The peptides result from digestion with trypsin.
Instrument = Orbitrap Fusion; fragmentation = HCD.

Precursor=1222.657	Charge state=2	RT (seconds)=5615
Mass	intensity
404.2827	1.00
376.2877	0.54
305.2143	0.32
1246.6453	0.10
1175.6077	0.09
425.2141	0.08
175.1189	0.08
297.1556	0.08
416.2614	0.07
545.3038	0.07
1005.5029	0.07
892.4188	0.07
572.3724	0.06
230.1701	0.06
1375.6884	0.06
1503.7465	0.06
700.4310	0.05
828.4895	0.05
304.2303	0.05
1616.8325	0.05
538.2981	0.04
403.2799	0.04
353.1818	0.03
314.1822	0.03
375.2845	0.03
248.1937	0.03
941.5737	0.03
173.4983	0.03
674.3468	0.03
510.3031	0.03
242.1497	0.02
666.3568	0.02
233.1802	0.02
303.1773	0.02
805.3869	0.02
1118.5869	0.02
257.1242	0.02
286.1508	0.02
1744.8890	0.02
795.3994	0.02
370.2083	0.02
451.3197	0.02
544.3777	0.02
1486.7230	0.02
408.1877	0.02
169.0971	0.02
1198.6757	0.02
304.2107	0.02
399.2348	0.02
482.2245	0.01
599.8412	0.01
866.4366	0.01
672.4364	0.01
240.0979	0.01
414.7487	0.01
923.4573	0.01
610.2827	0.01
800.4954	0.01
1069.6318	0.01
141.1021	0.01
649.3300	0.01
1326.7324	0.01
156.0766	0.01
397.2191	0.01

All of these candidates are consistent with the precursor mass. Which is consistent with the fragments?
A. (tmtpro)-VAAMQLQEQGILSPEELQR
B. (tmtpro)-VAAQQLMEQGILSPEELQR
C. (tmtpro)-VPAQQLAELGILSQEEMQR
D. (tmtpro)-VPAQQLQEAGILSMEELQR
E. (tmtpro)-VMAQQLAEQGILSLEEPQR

(tmtpro)-VPAQQLQEAGILSMEELQR, option D.

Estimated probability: 99%
Annotated peaks:
PA-CO internal	141.1021
PA internal	169.0971
y1+	175.1189
QL internal	242.1497
QQ internal	257.1242
y2-NH3+	286.1508
PAQ internal	297.1556
y2+	303.1773
intact tag	305.2143
QQL internal	370.2083
a1+	376.2877
y3-NH3+	399.2348
b1+	404.2827
y3+	416.2614
PAQQ internal	425.2141
PAQQL internal	538.2981
a3+	544.3777
y4+	545.3038
b3+	572.3724
PAQQLQ internal	666.3568
a4+	672.4364
y5+	674.3468
b4+	700.4310
a5+	800.4954
y6+	805.3869
b5+	828.4895
y7+	892.4188
b6+	941.5737
y8+	1005.5029
b7+	1069.6318
y9+	1118.5869
y10+	1175.6077
b8+	1198.6757
y11+	1246.6453
b10+	1326.7324
y12+	1375.6884
y13-NH3+	1486.7230
y13+	1503.7465
y14+	1616.8325
y15+	1744.8890